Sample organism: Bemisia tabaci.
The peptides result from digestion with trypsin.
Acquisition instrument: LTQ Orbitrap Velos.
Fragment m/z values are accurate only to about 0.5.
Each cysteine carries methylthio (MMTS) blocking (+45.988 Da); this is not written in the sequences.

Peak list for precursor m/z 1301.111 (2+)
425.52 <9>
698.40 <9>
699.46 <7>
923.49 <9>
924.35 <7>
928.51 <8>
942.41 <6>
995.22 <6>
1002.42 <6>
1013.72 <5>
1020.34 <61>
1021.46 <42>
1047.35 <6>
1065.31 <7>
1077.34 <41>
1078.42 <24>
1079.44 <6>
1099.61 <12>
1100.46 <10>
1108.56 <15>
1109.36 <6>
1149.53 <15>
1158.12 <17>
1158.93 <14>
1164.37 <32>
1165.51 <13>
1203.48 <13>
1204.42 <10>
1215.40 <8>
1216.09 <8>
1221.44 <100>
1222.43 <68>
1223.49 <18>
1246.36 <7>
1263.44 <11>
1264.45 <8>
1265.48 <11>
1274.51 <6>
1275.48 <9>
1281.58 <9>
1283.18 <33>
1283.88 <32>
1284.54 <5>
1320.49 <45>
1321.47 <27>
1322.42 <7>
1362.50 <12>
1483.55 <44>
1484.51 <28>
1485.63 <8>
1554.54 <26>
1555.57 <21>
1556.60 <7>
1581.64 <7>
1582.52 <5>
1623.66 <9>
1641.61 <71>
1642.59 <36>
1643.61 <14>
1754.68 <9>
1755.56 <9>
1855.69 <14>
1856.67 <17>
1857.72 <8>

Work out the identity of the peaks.
y8+ = 923.49, y9+ = 1020.34, y10+ = 1077.34, y11+ = 1164.37, y12+ = 1221.44, y13+ = 1320.49, y14+ = 1483.55, y15+ = 1554.54, y16+ = 1641.61, y17+ = 1754.68, y18+ = 1855.69, y18++ = 928.51, y21++ = 1065.31, y22++ = 1108.56, y23++ = 1158.12, y24++ = 1215.40, b11+ = 1047.35, b17+ = 1581.64, y9-H2O+ = 1002.42, y12-H2O+ = 1203.48, y16-H2O+ = 1623.66, b10-H2O+ = 942.41, b14-H2O+ = 1362.50, b13-H2O+ or y25-H2O++ = 1263.44, y9+ M+1 = 1021.46, y10+ M+1 = 1078.42, y11+ M+1 = 1165.51, y12+ M+1 = 1222.43, y13+ M+1 = 1321.47, y14+ M+1 = 1484.51, y15+ M+1 = 1555.57, b17+ M+1 = 1582.52, y16+ M+1 = 1642.59, y17+ M+1 = 1755.56, y18+ M+1 = 1856.67

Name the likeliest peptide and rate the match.
GNDVSSGETLSAYVGSGPPQGTDLHR (99%)

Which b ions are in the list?
b11 and b17.

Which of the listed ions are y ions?
y8, y9, y10, y11, y12, y13, y14, y15, y16, y17, y18, y21, y22, y23 and y24.